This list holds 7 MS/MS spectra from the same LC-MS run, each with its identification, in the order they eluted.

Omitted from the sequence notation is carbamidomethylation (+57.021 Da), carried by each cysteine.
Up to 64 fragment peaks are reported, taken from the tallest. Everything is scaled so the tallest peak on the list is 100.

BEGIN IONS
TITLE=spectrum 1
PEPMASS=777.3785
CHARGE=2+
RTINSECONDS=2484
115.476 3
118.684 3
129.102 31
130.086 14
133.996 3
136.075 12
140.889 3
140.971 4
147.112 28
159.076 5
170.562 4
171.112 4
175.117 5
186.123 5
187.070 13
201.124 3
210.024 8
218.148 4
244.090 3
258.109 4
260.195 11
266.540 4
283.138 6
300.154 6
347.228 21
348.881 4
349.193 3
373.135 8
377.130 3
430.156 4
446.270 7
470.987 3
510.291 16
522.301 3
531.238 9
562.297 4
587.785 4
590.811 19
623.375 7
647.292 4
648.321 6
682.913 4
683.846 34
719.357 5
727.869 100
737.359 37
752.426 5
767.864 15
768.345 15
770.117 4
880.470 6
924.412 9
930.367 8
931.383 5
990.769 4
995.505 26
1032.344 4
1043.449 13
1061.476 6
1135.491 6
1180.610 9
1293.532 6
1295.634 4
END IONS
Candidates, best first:
1) ADADGKDQEIYSIK via the M+1 peak, probability 0.99
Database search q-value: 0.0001; Neutral mass: 1552.742 Da (M+1 peak); Residues whose order the peaks leave open: A1-D2
Annotation:
y1-H2O 129.102
y1-NH3 130.086
immonium Y 136.075
y1 147.112
a2 159.076
internal-GK 186.123
b2 187.070
internal-SI 201.124
internal-DQ 244.090
b3 258.109
y2 260.195
y3 347.228
b4 373.135
b5 430.156
y4 510.291
y9²⁺ 562.297
y10²⁺ 590.811
y5 623.375
b12²⁺ 647.292
y11²⁺ 648.321
y12²⁺ 683.846
y6 752.426
precursor-H2O²⁺ 767.864
y7 880.470
b9 930.367
y8 995.505
b10 1043.449
y10 1180.610
y11 1295.634

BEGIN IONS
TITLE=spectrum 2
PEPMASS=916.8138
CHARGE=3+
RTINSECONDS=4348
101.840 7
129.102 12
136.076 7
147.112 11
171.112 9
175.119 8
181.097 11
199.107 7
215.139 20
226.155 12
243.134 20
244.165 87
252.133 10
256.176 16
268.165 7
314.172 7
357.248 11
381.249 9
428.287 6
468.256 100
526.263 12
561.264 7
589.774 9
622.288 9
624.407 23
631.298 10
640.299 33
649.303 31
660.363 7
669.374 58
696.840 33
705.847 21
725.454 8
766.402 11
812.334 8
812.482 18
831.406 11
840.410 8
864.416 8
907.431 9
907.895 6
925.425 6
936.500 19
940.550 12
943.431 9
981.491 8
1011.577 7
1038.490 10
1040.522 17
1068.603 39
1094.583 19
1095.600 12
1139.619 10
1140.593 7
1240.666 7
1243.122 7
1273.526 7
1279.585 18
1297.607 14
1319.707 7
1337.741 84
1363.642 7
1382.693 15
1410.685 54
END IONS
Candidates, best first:
1) RVPDPPSDSSTGTLPTAGAQSTPVAIPK via the M+1 peak, probability 0.99
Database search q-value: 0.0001; Neutral mass: 2747.420 Da (M+1 peak); Residues whose order the peaks leave open: R1-V2, P3-D4, P5-D8, T11-T13, P15-A17, P23-V24
Annotation:
y1-H2O 129.102
y1 147.112
internal-VA 171.112
internal-PT-H2O 181.097
internal-PT 199.107
internal-TL 215.139
y2-H2O 226.155
y2 244.165
b2 256.176
internal-PVA 268.165
y3 357.248
internal-PVAI 381.249
y4 428.287
b4 468.256
internal-PTAGAQ 526.263
b11-H2O²⁺ 561.264
b12-H2O²⁺ 589.774
y6 624.407
b13-H2O²⁺ 640.299
b13²⁺ 649.303
y14-H2O²⁺ 660.363
y14²⁺ 669.374
b14-H2O²⁺ 696.840
b14²⁺ 705.847
y7 725.454
y8 812.482
b17-H2O²⁺ 831.406
b17²⁺ 840.410
b8 864.416
y9 940.550
y10 1011.577
b10 1038.490
y11 1068.603
y24²⁺ 1140.593
b13-H2O 1279.585
b13 1297.607
y14 1337.741
a14 1382.693
b14 1410.685

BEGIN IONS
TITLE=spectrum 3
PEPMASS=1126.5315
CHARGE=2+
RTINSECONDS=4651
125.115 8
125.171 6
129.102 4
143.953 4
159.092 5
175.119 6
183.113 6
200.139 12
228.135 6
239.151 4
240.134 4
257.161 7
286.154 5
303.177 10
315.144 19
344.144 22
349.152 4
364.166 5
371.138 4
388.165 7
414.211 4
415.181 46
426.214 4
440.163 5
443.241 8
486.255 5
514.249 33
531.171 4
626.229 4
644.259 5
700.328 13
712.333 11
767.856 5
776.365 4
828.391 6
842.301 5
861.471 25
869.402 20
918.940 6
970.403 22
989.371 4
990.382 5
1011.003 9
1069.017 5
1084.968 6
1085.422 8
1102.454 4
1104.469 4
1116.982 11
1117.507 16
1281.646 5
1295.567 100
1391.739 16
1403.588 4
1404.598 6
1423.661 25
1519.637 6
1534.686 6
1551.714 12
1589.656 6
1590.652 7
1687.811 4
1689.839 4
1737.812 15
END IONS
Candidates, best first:
1) DDLAVWQKPLDNTCYEQR via the M+1 peak, probability 0.99
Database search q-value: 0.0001; Neutral mass: 2251.048 Da (M+1 peak); Residues whose order the peaks leave open: P9-L10, N12-E16
Annotation:
immonium W 159.092
y1 175.119
internal-QK 257.161
y2-NH3 286.154
y2 303.177
internal-WQ 315.144
b3 344.144
y3-H2O 414.211
b4 415.181
internal-WQK 443.241
a5 486.255
b5 514.249
b6 700.328
y11²⁺ 712.333
y12-NH3²⁺ 767.856
y12²⁺ 776.365
b7 828.391
y13²⁺ 869.402
y14²⁺ 918.940
y7 970.403
y16²⁺ 1011.003
y8 1085.422
precursor-NH3²⁺ 1117.507
b11 1281.646
y10 1295.567
y11 1423.661
y12-NH3 1534.686
y12 1551.714
y13 1737.812

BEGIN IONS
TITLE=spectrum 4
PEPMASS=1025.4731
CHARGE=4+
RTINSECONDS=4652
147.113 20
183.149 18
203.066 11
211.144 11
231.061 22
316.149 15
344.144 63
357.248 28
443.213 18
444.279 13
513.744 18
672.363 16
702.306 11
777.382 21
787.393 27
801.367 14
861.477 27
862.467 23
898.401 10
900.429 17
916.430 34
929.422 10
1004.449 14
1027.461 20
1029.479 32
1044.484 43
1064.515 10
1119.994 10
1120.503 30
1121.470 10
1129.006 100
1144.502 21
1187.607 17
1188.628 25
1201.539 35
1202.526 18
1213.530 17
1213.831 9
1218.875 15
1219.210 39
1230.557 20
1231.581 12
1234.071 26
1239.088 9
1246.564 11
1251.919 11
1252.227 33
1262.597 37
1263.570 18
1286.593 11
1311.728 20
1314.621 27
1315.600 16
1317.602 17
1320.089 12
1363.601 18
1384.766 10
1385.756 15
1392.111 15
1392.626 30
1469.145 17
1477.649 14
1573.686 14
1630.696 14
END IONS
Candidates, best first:
1) DDIVSDRVEN[Deamidated]GIGSDGPLPNSGHENGFSSVQEDNNSPIK via the M+2 peak, probability 0.90
Neutral mass: 4097.863 Da (M+2 peak); Residues whose order the peaks leave open: S5-R7, P17-L18, P19-E24, N25-F27, P37-I38
Annotation:
y1 147.113
internal-PL-CO 183.149
a2 203.066
internal-PL 211.144
b2 231.061
a3 316.149
b3 344.144
y3 357.248
b4 443.213
y4 444.279
y9-H2O²⁺ 513.744
y6 672.363
y7 787.393
b7 801.367
b8 900.429
y8 916.430
y9-NH3 1027.461
b9 1029.479
y9 1044.484
y21-H2O²⁺ 1119.994
y21-NH3²⁺ 1120.503
y21²⁺ 1129.006
b10 1144.502
b11 1201.539
y35³⁺ 1218.875
y35³⁺ iso1 1219.210
b24²⁺ 1231.581
y23²⁺ 1234.071
y36³⁺ 1251.919
y24²⁺ 1262.597
b12 1314.621
y12 1317.602
y25²⁺ 1320.089
y26²⁺ 1363.601
y27²⁺ 1392.111
b29-NH3²⁺ 1469.145
b29²⁺ 1477.649
b15 1573.686
b16 1630.696

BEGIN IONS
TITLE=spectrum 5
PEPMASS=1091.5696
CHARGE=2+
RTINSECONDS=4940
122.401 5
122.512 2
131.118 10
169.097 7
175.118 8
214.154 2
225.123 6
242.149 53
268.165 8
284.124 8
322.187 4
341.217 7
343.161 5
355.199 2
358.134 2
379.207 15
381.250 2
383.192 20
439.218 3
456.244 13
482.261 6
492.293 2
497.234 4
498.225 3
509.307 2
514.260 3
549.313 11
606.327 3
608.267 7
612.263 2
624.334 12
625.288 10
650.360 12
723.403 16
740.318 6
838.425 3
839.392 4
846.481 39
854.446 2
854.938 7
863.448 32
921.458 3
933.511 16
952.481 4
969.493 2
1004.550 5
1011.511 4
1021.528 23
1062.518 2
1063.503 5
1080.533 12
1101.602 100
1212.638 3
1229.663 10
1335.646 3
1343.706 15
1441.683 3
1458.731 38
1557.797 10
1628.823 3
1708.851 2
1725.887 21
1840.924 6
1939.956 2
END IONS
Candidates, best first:
1) LQVDPAVDNQPASPVTGLGFR via the M+1 peak, probability 0.99
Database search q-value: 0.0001; Neutral mass: 2181.125 Da (M+1 peak); Residues whose order the peaks leave open: L1-Q2, P14-V15
Annotation:
internal-PA 169.097
y1 175.118
a2 214.154
b2-NH3 225.123
b2 242.149
internal-PAV 268.165
internal-DPA 284.124
y2 322.187
b3 341.217
internal-QVD 343.161
internal-ASPV 355.199
internal-DNQ 358.134
y3 379.207
internal-VDPA 383.192
b4-NH3 439.218
b4 456.244
y4 492.293
internal-PAVDN 497.234
y5 549.313
b6-H2O 606.327
b6 624.334
internal-PAVDNQ 625.288
y6 650.360
b7 723.403
b8 838.425
y8 846.481
y17-H2O²⁺ 854.446
y17-NH3²⁺ 854.938
y17²⁺ 863.448
y9 933.511
y10 1004.550
b10-H2O 1062.518
b10-NH3 1063.503
b10 1080.533
y11 1101.602
y12-NH3 1212.638
y12 1229.663
b13 1335.646
y13 1343.706
y14 1458.731
y15 1557.797
y16 1628.823
y17-NH3 1708.851
y17 1725.887
y18 1840.924

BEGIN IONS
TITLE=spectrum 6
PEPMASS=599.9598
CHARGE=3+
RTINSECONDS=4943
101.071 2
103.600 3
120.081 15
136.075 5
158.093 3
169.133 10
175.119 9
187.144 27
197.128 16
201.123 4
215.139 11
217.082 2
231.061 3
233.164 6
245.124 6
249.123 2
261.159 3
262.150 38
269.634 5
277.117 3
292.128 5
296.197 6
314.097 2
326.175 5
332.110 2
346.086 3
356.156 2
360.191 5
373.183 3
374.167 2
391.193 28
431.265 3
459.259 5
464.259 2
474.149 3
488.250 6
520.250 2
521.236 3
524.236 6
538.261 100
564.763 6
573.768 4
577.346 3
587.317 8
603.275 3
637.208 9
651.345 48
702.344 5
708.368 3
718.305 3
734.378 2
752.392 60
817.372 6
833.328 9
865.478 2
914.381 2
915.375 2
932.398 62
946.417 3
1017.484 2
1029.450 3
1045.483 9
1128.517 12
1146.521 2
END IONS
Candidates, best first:
1) VPVYQDDDITLFESR via the M+1 peak, probability 0.98
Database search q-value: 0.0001; Neutral mass: 1796.858 Da (M+1 peak); Residues whose order the peaks leave open: V1-P2
Annotation:
immonium Q 101.071
immonium F 120.081
immonium Y 136.075
y1-NH3 158.093
a2 169.133
y1 175.119
internal-IT-CO 187.144
b2 197.128
internal-IT 215.139
internal-ES 217.082
internal-DD 231.061
internal-LF-CO 233.164
y2-NH3 245.124
internal-FE-CO 249.123
internal-LF 261.159
y2 262.150
y4²⁺ 269.634
internal-FE 277.117
internal-YQ 292.128
b3 296.197
y5²⁺ 326.175
internal-DDD 346.086
internal-PVY 360.191
y3-H2O 373.183
y3-NH3 374.167
y3 391.193
a4 431.265
b4 459.259
internal-QDDD 474.149
internal-PVYQ 488.250
y4-H2O 520.250
y4-NH3 521.236
y4 538.261
b5 587.317
internal-PVYQD 603.275
y5 651.345
b6 702.344
internal-PVYQDD 718.305
y6-H2O 734.378
y6 752.392
b7 817.372
y7 865.478
b8-H2O 914.381
b8-NH3 915.375
b8 932.398
a9 1017.484
b9 1045.483
b10-H2O 1128.517
b10 1146.521

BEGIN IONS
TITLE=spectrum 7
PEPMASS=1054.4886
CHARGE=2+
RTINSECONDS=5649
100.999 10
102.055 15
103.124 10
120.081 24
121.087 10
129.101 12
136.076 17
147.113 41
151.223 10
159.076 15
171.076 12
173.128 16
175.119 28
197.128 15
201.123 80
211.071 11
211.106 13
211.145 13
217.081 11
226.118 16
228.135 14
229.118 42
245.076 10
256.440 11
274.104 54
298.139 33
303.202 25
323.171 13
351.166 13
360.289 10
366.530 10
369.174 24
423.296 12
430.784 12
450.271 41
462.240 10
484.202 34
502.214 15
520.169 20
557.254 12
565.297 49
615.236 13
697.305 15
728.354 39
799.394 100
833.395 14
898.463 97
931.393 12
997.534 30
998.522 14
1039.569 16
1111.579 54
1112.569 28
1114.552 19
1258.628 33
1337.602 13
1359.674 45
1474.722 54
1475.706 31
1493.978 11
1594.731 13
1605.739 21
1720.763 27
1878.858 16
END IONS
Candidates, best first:
1) EVSADMDTFNVVAYDFGVK via the M+1 peak, probability 0.99
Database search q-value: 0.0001; Neutral mass: 2106.963 Da (M+1 peak); Residues whose order the peaks leave open: E1-V2, S3-A4, G17-V18
Annotation:
a1 102.055
immonium F 120.081
y1-H2O 129.101
immonium Y 136.076
y1 147.113
internal-SA 159.076
a2 201.123
b2-H2O 211.106
internal-DT 217.081
b2 229.118
internal-SAD 274.104
b3-H2O 298.139
y3 303.202
b4-H2O 369.174
y4 450.271
b5-H2O 484.202
b5 502.214
y5 565.297
b6-H2O 615.236
y6 728.354
y7 799.394
y8 898.463
y9 997.534
y10 1111.579
y11 1258.628
y12 1359.674
y13 1474.722
y14 1605.739
y15 1720.763
y17 1878.858

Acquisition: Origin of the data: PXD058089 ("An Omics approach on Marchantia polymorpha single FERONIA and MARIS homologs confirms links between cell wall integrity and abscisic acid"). The sample analysed here came from Marchantia polymorpha. Sample details: run type: fraction series; material: thallus with rhizoids; pooled conditions: Tak-1, Tak-2, Mpfer-1, Mpmri-1; extract: strong cation exchange fractionation; fraction: SCX fraction 5. For digestion, trypsin was used. The measurements used Q Exactive Plus as the mass spectrometer and HCD for fragmentation.